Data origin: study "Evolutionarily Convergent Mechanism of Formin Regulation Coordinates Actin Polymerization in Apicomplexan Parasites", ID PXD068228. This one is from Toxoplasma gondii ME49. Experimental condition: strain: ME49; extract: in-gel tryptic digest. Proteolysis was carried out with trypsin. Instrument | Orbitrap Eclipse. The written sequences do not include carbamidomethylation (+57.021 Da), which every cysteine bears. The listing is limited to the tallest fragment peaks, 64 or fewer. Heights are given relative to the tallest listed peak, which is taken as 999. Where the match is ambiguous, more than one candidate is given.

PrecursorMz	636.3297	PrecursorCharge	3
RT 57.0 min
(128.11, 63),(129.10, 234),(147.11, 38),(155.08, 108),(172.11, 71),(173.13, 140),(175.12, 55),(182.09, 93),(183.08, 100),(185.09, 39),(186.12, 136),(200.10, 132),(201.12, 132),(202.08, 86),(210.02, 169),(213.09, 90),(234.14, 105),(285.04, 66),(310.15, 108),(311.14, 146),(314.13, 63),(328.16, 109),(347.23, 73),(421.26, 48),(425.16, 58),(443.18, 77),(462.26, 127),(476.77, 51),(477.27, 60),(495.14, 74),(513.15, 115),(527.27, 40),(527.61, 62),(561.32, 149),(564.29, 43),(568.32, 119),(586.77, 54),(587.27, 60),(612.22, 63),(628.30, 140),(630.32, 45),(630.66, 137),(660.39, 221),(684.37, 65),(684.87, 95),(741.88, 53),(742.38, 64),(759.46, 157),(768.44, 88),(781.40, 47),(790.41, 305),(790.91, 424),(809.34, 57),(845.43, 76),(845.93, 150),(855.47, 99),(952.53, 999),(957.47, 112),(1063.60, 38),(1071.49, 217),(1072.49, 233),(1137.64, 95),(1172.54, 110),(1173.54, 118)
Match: QAQPDTEGKPSTVFVFR
Confidence: 99%
PTMs: none
Chemical formula: C85H131N23O27
Monoisotopic mass: 1905.9585 Da
Mass error: +4.6 ppm
Bonds covered: 11 of 16
Organism: Toxoplasma gondii
Precursor neutral mass: 1905.967 Da
Explained peaks: 172.11 a2; 173.13 internal TV-CO; 175.12 y1; 182.09 b2-H2O; 183.08 b2-NH3; 185.09 internal PS; 186.12 internal GK; 200.10 b2; 201.12 internal TV; 213.09 internal PD; 310.15 b3-H2O; 311.14 b3-NH3; 314.13 internal PDT; 328.16 b3; 421.26 y3; 443.18 internal PDTE; 476.77 y8++; 477.27 y8++ isotope; 568.32 y4; 628.30 internal PDTEGK; 630.32 parent-H2O+++; 684.37 y12++; 684.87 y12++ isotope; 741.88 y13++; 742.38 y13++ isotope; 768.44 y6; 781.40 y14-H2O++; 790.41 y14++; 790.91 y14++ isotope; 809.34 b8-H2O; 845.43 y15-H2O++; 845.93 y15-NH3++; 855.47 y7; 952.53 y8; 1063.60 y9-NH3; 1137.64 y10